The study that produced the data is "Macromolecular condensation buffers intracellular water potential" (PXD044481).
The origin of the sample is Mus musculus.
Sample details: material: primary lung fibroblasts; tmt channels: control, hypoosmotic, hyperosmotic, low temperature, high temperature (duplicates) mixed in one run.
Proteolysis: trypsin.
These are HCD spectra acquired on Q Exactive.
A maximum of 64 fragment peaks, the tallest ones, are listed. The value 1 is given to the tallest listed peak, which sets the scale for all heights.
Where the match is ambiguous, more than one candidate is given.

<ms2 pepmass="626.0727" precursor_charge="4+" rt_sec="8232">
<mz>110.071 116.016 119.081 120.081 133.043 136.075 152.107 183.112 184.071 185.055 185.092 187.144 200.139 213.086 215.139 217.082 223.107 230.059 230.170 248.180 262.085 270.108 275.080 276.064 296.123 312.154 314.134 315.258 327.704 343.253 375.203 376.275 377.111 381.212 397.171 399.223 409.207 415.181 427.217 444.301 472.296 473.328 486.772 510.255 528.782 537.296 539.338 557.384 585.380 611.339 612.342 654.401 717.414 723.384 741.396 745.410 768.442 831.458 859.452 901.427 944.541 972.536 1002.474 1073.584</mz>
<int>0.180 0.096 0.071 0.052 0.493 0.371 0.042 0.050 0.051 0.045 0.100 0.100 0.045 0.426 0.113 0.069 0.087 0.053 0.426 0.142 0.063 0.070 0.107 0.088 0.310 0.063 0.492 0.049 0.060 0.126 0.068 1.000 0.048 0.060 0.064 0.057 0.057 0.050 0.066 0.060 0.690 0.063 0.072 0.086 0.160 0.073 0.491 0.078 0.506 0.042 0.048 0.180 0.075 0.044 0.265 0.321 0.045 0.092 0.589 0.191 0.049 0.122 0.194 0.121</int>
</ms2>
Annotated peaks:
133.043  Imm-C(cam)
136.075  Imm-Y
185.092  int. PD-CO
187.144  int. LT-CO
213.086  int. PD
215.139  int. LT
217.082  int. DT
230.170  tag ion
262.085  int. TC(+57.02)
275.080  int. C(+57.02)N
276.064  int. C(+57.02)D
296.123  int. TPD-H2O
314.134  int. TPD
315.258  a1
343.253  b1
376.275  y1
377.111  int. TC(+57.02)D
415.181  int. TPDT
427.217  int. LTPD
444.301  a2
472.296  b2
539.338  y2
557.384  a3
585.380  b3
717.414  a4
723.384  y4-H2O
741.396  y4
745.410  b4
831.458  a5
859.452  b5
901.427  y5
944.541  a6
972.536  b6
1002.474  y6
1073.584  b7
Peptide: (+229.16)-LEIC(+57.02)NLTPDTLTC(+57.02)DSYK(+229.16)
ID confidence: high
Alternatives: none close
PTMs: a TMT 6/10/11-plex tag on the N-terminus, carbamidomethylation on C4, carbamidomethylation on C13 and a TMT 6/10/11-plex tag on K17
Monoisotopic mass: 2500.2595 Da
Bond coverage: 12 of 16